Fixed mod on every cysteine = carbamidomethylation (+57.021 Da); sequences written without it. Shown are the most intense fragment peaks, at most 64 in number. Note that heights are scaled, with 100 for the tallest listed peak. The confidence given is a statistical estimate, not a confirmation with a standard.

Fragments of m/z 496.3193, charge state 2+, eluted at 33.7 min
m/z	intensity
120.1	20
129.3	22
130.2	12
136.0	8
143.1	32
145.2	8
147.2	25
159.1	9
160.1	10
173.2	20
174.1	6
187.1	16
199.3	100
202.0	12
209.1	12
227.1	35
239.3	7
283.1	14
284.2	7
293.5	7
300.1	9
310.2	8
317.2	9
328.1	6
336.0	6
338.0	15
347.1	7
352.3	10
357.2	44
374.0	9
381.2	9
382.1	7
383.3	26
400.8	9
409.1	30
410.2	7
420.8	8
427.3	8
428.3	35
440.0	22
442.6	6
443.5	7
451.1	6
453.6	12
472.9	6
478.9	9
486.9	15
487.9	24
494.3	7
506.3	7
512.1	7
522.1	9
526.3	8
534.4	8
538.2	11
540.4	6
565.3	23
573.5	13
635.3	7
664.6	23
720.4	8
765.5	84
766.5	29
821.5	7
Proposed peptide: LITVHAPIK (secure)
PTMs: none; Error: +1.5 ppm; Bonds covered: 7 of 8; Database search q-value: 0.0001; Precursor neutral mass: 990.624 Da; Residues whose order the peaks leave open: P7-I8
Ions assigned:
120.1	20	?
129.3	22	?
130.2	12	?
136.0	8	?
143.1	32	?
145.2	8	?
147.2	25	y1
159.1	9	?
160.1	10	?
173.2	20	?
174.1	6	?
187.1	16	?
199.3	100	a2
202.0	12	?
209.1	12	b2-H2O
227.1	35	b2
239.3	7	?
283.1	14	?
284.2	7	?
293.5	7	?
300.1	9	a3
310.2	8	b3-H2O
317.2	9	?
328.1	6	b3
336.0	6	?
338.0	15	?
347.1	7	?
352.3	10	?
357.2	44	y3
374.0	9	?
381.2	9	?
382.1	7	?
383.3	26	y7^2
400.8	9	?
409.1	30	?
410.2	7	?
420.8	8	?
427.3	8	b4
428.3	35	y4
440.0	22	y8^2
442.6	6	?
443.5	7	?
451.1	6	?
453.6	12	?
472.9	6	?
478.9	9	?
486.9	15	?
487.9	24	?
494.3	7	?
506.3	7	?
512.1	7	?
522.1	9	?
526.3	8	?
534.4	8	?
538.2	11	?
540.4	6	?
565.3	23	y5
573.5	13	?
635.3	7	b6
664.6	23	y6
720.4	8	?
765.5	84	y7
766.5	29	y7 isotope
821.5	7	?

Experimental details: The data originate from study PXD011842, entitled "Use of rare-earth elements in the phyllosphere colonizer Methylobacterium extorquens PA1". Species of origin: Methylorubrum extorquens PA1. Digestion of the proteins employed trypsin. Fragmentation: HCD; instrument: Orbitrap Fusion. MS2 resolution: low (0.5 m/z tolerance).